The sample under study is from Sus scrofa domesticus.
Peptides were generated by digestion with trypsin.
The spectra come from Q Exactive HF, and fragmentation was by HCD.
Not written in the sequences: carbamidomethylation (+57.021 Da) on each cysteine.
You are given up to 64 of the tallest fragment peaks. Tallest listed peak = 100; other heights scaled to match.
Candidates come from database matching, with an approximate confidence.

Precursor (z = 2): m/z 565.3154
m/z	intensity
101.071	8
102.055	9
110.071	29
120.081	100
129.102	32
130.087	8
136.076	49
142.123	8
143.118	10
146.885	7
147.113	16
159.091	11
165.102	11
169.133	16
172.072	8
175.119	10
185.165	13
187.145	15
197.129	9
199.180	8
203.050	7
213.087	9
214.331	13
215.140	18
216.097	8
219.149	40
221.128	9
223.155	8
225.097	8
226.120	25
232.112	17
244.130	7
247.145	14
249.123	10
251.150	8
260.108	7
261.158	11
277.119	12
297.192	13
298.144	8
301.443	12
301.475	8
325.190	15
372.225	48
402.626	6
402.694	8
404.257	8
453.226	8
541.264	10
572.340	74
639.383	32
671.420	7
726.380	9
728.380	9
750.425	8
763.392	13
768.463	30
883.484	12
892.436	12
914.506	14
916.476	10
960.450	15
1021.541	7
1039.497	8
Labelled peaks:
147.113 y1
404.257 y4
572.340 y6
671.420 y7
768.463 y8
883.484 y9
247.145 b2
726.380 b7
129.102 y1-H2O
130.087 y1-NH3
219.149 a2
226.120 internal PAG
325.190 internal VPAG
120.081 F immonium
Candidate peptides:
  VFDPVPAGVTK (99%)
Modified residues: none | Calculated mass: 1128.6179 Da | Precursor mass error: -1.5 ppm | Intensity explained: 39% | Bonds covered: 6 of 10 | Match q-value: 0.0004